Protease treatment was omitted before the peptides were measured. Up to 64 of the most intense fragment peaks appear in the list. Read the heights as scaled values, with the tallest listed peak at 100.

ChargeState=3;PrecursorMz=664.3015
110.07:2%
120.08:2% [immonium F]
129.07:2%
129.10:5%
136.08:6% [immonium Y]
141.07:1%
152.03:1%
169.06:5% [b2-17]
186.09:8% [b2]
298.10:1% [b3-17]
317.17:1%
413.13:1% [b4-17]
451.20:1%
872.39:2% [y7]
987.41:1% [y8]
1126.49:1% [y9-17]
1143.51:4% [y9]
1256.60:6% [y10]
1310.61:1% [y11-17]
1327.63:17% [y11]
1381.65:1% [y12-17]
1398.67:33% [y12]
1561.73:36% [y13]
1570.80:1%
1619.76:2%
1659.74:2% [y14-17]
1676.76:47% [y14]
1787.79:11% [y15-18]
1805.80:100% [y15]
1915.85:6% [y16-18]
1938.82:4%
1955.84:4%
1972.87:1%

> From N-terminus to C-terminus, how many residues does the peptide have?
Length: 17 residues.

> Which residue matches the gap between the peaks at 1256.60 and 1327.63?
Spacing 71.03 -> alanine (A), residue mass 71.04.

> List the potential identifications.
GQEDYAAIRDNYFRSGE - 99%

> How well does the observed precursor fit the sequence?
m/z (calc) = 664.3012; error = +0.5 ppm.

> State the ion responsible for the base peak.
The peak at m/z 1805.80 comes from y15, that is, the last 15 residues (EDYAAIRDNYFRSGE), charge 1+.